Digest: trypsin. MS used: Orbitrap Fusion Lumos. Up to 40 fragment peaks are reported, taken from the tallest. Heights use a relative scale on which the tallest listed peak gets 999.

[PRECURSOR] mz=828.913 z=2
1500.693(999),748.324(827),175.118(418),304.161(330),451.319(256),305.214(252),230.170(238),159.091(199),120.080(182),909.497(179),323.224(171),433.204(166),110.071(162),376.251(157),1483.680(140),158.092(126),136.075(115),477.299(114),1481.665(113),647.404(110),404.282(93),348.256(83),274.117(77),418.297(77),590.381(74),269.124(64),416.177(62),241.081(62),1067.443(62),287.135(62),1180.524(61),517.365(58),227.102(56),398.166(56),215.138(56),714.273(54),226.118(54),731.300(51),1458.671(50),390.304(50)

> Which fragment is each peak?
175.118 y1 | 304.161 y2 | 433.204 y3 | 748.324 y5 | 1067.443 y8 | 1180.524 y9 | 376.251 b1 | 477.299 b2 | 590.381 b3 | 647.404 b4 | 909.497 b6 | 158.092 y1-NH3 | 287.135 y2-NH3 | 416.177 y3-NH3 | 731.300 y5-NH3 | 348.256 a1 | 215.138 TL internal | 120.080 F immonium | 159.091 W immonium | 305.214 tag ion

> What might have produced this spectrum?
- (+304.21)-ATLGFDWEEER - very strong, 99%

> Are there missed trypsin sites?
None.